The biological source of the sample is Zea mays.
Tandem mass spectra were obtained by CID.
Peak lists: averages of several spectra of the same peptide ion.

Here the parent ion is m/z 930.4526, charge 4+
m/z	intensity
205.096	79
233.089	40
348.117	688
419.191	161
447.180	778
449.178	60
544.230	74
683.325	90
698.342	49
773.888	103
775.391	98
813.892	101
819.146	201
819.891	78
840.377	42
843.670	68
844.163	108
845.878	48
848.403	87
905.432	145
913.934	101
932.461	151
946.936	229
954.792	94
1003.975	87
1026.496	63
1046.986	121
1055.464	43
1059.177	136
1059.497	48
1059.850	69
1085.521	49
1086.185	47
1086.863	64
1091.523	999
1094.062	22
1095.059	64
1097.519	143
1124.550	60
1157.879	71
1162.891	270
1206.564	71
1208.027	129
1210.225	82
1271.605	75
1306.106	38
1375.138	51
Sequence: TMDVPVNTLHAQGYVSIGC(cam)EPC(cam)TRPVLPGQHER - fairly confident
Mods: carbamidomethylation on C19 and carbamidomethylation on C22
Chemical formula: C158H252N48O50S3
Bonds covered: 9 of 32
Residues the ladder does not order: T1-M2, V6-H10, A11-Q12, G13-V15, S16-I17, G18-E20, P21-R33
Fragment ions:
1091.52	y29+++
447.18	b4+
348.12	b3+
1162.89	y31+++
946.94	y16++
419.19	a4+
905.43	b17-NH3++
1059.18	y28+++
1046.99	y18++
773.89	y13++
813.89	b15++
913.93	b17++
848.40	b16-H2O++
205.10	a2+
544.23	b5+
1206.56	y21++
843.67	y30++++
1124.55	y30+++
698.34	y18+++
1059.50	y28+++ M+1
840.38	b8-H2O+
233.09	b2+
1306.11	y23++